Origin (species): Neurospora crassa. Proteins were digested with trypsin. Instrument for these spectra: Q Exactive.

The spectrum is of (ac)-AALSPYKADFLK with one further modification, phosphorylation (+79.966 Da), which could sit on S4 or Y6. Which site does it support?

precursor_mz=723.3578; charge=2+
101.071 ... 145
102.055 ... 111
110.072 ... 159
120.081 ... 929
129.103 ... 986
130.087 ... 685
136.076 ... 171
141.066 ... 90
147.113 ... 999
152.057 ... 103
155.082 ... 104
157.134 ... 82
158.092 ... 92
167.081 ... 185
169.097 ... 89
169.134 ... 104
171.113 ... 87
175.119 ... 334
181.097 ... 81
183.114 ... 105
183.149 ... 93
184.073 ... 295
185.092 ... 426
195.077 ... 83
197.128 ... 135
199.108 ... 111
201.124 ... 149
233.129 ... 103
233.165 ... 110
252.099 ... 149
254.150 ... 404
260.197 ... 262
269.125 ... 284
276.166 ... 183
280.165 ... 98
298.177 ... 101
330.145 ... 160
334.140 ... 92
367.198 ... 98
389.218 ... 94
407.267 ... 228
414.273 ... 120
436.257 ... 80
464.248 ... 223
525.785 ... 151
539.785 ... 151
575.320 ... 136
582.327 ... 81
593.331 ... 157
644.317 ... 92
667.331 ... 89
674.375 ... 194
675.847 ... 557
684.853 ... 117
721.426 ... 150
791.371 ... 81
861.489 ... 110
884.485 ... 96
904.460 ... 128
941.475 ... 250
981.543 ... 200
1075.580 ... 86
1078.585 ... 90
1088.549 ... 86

The site is S4: (ac)-AALS(ph)PYKADFLK. The modification must be on S4, not on Y6, to fit y7 at 884.485 and y8 at 981.543.

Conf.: 99%
What each peak is:
147.11  y1 +K
260.20  y2 +L
407.27  y3 +F
593.33  y5 +AD
721.43  y6 +K
884.49  y7 +Y
981.54  y8 +P
185.09  b2 +(ac)-AA
298.18  b3 +L
129.10  y1-H2O
130.09  y1-NH3
575.32  y5-H2O
525.79  y9-H3PO4^2+
582.33  y10-H3PO4^2+
167.08  b2-H2O
280.17  b3-H2O
367.20  b4-H3PO4
464.25  b5-H3PO4
941.48  b9-H3PO4
1088.55  b10-H3PO4
674.38  precursor-H3PO4^2+
334.14  ADF internal
389.22  PYK internal
120.08  F immonium
136.08  Y immonium